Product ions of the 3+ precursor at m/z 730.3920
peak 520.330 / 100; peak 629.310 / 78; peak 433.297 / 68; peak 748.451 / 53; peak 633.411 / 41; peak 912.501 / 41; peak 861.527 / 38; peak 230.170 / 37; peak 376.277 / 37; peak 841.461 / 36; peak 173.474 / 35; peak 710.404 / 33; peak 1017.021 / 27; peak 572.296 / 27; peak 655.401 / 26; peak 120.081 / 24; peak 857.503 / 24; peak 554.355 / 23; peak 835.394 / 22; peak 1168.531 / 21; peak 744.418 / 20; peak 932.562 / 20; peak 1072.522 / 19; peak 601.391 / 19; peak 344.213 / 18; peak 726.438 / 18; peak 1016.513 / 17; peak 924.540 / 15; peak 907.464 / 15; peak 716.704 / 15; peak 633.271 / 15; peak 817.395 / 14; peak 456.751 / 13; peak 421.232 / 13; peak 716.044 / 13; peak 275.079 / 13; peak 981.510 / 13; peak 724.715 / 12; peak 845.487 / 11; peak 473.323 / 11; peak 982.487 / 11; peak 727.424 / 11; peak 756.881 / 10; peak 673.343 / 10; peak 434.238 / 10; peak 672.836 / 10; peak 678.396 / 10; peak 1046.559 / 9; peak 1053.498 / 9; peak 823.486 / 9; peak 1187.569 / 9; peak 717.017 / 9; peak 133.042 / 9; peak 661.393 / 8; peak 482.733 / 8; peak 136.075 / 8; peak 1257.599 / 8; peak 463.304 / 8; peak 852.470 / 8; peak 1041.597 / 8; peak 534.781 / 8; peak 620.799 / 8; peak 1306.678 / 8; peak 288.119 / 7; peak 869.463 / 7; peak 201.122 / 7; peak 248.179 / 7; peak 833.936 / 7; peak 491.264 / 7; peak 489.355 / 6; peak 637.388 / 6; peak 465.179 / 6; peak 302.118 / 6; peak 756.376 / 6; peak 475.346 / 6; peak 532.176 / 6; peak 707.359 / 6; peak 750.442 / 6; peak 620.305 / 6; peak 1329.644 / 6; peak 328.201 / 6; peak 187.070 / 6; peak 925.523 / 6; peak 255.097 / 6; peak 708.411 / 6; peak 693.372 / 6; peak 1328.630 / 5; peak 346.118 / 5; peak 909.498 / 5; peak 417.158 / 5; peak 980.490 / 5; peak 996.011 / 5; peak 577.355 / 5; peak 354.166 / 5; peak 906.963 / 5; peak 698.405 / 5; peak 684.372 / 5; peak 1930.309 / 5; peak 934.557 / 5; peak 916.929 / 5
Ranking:
1) [TMT6plex]-NPLTADAC[Carbamidomethyl]NAALDLSGK[TMT6plex] | 99%
Modifications: a TMT 6/10/11-plex tag on the N-terminus, carbamidomethylation on C8 and a TMT 6/10/11-plex tag on K17
Formula: C87[13C]8H159N23[15N]2O31S
Error: -1.0 ppm
Cleavages seen: 14 of 16
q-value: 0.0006
Peptide ends: one end was not made by the enzyme
Order not fixed by the main ion series: P2-L3, N9-A10
Peak labels: 520.33: y3 | 433.30: y2 | 748.45: y5 | 633.41: y4 | 912.50: b7 | 861.53: y6 | 230.17: whole tag | 376.28: y1 | 841.46: b6 | 655.40: b4 | 554.36: b3 | 932.56: y7 | 1072.52: b8 | 344.21: b1 | 726.44: b5 | 724.72: precursor-NH3³⁺ | 133.04: Imm-C(cam) | 1257.60: b10 | 288.12: int TAD | 637.39: b4-H2O | 1329.64: b11 isotope | 1328.63: b11 | 346.12: int AC[Carbamidomethyl]N | 417.16: int AC[Carbamidomethyl]NA

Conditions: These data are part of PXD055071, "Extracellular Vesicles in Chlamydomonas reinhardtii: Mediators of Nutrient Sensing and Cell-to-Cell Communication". The sample is from Chlamydomonas reinhardtii. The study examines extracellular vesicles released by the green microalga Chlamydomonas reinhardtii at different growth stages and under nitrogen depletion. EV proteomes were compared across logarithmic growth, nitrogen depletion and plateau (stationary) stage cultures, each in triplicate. The sample: material: extracellular vesicles from culture medium. The proteins had been digested by trypsin. Instrument: Orbitrap Fusion (fragmentation by HCD).